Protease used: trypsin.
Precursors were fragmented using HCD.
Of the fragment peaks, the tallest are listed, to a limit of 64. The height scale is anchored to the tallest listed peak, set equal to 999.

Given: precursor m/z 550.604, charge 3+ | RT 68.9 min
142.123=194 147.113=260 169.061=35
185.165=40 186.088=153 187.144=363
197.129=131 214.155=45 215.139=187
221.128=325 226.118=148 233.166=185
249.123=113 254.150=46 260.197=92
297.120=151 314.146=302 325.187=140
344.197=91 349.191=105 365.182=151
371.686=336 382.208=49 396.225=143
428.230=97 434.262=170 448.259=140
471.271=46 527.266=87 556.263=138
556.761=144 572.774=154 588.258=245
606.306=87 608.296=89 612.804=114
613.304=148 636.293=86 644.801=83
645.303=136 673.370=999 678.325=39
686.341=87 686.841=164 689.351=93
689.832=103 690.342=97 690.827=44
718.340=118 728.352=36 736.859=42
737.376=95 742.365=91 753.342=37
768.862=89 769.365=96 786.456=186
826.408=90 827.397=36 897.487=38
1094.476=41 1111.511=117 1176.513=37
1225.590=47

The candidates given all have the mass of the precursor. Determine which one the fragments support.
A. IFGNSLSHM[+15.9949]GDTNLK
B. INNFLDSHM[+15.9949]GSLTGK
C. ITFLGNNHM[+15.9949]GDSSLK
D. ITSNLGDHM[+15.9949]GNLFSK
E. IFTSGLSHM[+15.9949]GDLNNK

C: ITFLGNNHM[+15.9949]GDSSLK. Counting the matched b and y ions gives 4 for A, 2 for B, 10 for C, 4 for D and 4 for E.

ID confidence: secure
Fragment annotation: a2 at 187.144, y1 at 147.113, y11^2 at 588.258, b2 at 215.139, y4 at 434.262, y12-CH4SO^2 13C at 613.304, y11-CH4SO^2 13C at 556.761, y11-CH4SO^2 at 556.263, b2-H2O at 197.129, y13^2 at 718.340, y11-CH4SO at 1111.511, y12-CH4SO^2 at 612.804, y14^2 13C at 769.365, y7-CH4SO at 689.351, y2 at 260.197, b3-H2O at 344.197, y8-CH4SO at 826.408, y14^2 at 768.862, y13-CH4SO^2 at 686.341, y6 at 606.306, y12-NH3^2 at 636.293, y12^2 at 644.801, y14-CH4SO^2 at 736.859, y7 at 753.342